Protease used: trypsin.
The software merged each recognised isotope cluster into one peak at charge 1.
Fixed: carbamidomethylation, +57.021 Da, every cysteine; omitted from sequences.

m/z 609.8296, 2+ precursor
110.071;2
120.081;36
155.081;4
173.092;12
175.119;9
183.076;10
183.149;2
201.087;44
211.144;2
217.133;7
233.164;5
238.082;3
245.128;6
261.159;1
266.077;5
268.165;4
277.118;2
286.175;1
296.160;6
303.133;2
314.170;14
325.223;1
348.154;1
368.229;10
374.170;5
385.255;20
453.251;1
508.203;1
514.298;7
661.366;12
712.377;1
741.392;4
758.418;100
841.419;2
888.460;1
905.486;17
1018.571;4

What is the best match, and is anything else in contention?
EALFPFEPIR
Confidence in the match: firm, 99%
Also possible: -

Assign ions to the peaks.
y1+ 175.119
y3+ 385.255
y4+ 514.298
y5+ 661.366
y6+ 758.418
y7+ 905.486
y7++ 453.251
y8+ 1018.571
b2+ 201.087
b3+ 314.170
y3-NH3+ 368.229
y6-NH3+ 741.392
y7-NH3+ 888.460
b2-H2O+ 183.076
b3-H2O+ 296.160
a2+ 173.092
a3+ 286.175
internal-PI-CO 183.149
internal-PI 211.144
internal-FP-CO 217.133
internal-LF-CO 233.164
internal-FP 245.128
internal-LF 261.159
internal-FE 277.118
internal-PFE 374.170
immonium F 120.081